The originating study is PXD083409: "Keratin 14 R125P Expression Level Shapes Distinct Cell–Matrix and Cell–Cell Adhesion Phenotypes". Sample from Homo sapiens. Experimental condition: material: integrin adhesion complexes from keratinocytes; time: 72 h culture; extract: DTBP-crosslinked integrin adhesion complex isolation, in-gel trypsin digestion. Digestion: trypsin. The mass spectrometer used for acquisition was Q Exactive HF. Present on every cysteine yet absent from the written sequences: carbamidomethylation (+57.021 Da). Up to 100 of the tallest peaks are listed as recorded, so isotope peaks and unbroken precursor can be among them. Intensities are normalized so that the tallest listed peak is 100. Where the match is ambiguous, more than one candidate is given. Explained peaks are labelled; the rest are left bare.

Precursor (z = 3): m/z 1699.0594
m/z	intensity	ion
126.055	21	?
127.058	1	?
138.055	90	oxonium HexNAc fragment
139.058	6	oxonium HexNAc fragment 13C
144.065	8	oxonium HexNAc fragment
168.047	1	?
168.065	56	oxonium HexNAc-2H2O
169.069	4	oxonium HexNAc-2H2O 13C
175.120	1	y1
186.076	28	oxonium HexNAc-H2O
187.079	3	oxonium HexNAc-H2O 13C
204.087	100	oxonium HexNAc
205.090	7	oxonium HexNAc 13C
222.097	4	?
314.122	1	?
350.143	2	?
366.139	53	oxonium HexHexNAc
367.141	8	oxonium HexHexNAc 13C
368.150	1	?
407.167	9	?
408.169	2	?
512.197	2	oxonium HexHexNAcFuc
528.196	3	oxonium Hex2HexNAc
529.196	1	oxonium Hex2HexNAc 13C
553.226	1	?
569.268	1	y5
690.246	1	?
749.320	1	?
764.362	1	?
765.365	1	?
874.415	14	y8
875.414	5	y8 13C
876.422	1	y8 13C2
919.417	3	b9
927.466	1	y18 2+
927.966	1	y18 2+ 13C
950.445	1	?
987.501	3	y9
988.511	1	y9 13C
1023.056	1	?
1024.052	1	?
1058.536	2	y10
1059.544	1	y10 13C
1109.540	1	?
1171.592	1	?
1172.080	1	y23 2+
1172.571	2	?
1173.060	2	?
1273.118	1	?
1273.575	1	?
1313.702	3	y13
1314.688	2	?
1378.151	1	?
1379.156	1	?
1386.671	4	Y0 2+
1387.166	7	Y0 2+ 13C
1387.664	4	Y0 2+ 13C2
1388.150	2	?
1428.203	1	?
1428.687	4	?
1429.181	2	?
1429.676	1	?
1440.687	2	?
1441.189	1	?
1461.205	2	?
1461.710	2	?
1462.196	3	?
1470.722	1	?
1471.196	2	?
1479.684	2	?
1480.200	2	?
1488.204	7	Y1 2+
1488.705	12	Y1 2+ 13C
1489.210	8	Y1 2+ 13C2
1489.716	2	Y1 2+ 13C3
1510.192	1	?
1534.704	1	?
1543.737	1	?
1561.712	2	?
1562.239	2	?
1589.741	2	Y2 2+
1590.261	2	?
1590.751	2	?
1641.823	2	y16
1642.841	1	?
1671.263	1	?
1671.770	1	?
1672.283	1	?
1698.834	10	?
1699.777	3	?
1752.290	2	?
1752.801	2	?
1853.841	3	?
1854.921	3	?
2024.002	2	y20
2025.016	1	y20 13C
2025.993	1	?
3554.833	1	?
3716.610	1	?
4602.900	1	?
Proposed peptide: NISDGFDGIPDNVDAALALPAHSYSGR with an N-glycan of about 2321 Da, composition not settled, taking the precursor as the M+2 isotope peak 0.90